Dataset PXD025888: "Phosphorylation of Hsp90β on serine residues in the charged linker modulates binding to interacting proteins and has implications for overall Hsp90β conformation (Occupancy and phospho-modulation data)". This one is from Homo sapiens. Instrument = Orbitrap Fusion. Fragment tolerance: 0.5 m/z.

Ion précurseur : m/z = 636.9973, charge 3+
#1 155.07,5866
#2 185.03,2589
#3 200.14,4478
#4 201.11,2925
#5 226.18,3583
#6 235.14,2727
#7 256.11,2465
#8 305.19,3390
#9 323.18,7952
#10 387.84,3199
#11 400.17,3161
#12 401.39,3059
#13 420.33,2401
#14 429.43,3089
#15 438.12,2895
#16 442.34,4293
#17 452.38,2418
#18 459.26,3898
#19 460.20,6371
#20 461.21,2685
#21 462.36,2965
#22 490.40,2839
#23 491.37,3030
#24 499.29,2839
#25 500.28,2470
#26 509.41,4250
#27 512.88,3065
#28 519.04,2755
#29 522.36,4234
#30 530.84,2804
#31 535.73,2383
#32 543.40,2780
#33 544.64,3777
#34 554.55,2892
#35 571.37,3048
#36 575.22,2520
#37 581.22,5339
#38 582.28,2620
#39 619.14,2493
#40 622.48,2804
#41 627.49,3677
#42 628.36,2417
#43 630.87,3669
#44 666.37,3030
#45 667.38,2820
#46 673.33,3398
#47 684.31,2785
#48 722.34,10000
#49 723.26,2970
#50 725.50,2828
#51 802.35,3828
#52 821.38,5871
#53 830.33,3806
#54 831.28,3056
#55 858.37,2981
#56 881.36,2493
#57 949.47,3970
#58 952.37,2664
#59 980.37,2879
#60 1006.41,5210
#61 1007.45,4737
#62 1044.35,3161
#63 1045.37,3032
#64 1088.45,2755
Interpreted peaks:
y1: 155.07
y2: 226.18
y3: 323.18
y4: 460.20
y5: 575.22
y6: 722.34
y7: 821.38
y9: 949.47
y10: 1006.41
y11^2+: 554.55
y12^2+: 619.14
b6: 673.33
b7: 802.35
b8^2+: 452.38
b10^2+: 509.41
b11: 1088.45
b11^2+: 544.64
b14^2+: 725.50
y3-18: 305.19
b11-18^2+: 535.73
y4 M+1: 461.21
y6 M+1: 723.26
Peptide candidates: {"K(+8)R(+10)GPSEETGGAVFDHPAK(+8)": 0.99}
Mods: a heavy SILAC label on K1, a heavy SILAC label on R2 and a heavy SILAC label on K18; Chemical formula: C63[13C]18H127N17[15N]8O27; Intensity explained: 41%; Neutral mass: 1907.970 Da